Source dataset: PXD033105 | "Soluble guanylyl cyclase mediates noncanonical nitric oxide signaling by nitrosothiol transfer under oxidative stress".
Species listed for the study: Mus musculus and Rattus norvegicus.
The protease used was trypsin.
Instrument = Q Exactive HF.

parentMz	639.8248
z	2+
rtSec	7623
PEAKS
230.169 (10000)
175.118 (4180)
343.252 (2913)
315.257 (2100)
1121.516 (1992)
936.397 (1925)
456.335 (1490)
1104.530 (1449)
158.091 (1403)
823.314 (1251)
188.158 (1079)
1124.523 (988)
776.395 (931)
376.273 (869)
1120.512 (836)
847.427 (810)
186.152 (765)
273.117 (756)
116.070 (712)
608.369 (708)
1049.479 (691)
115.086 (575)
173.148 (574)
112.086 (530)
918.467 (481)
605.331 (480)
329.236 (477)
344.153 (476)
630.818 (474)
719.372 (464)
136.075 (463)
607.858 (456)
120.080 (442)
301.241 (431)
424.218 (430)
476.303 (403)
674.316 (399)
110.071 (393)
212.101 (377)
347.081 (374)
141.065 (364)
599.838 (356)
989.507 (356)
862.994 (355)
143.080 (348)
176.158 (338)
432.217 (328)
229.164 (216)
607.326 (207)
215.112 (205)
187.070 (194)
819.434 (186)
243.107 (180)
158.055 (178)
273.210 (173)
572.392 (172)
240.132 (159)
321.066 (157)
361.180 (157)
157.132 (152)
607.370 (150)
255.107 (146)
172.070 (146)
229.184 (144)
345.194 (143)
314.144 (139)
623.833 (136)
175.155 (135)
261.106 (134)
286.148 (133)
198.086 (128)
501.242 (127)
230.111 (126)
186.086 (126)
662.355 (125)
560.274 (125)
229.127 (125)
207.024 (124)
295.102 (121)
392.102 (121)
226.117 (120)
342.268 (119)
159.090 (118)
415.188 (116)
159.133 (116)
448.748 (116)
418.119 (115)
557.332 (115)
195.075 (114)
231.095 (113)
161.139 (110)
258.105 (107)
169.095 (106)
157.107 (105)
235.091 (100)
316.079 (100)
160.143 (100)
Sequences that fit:
1. [TMT6plex]-LLC[Methylthio]GGGAAADR, probability 99%
Mods: a TMT 6/10/11-plex tag on the N-terminus and methylthio (MMTS) blocking on C3; Elemental formula: C49[13C]4H92N15[15N]O16S2; Theoretical neutral mass: 1277.6423 Da; Precursor mass error: -5.7 ppm; Matched intensity: 64%; Bond coverage: 10 of 10
Peak labels:
whole tag 230.17
y1 175.12
b1 343.25
a1 315.26
y10 936.40
b2 456.34
b10 1104.53
y1-NH3 158.09
y9 823.31
b6 776.40
b7 847.43
y2-NH3 273.12
AA-CO internal 115.09
R-NH3 immonium 112.09
b8 918.47
b3 605.33
y3-NH3 344.15
p-H2O++ 630.82
b5 719.37
y8 674.32
b9 989.51
AA internal 143.08
y4 432.22
AD internal 187.07
a7 819.43
GGGA internal 243.11
C[Methylthio]GGG internal 321.07
y3 361.18
GGG internal 172.07
GGA internal 186.09
b4 662.36
y6 560.27
C[Methylthio]G internal 207.02
y4-NH3 415.19
AAD internal 258.11
y1-H2O 157.11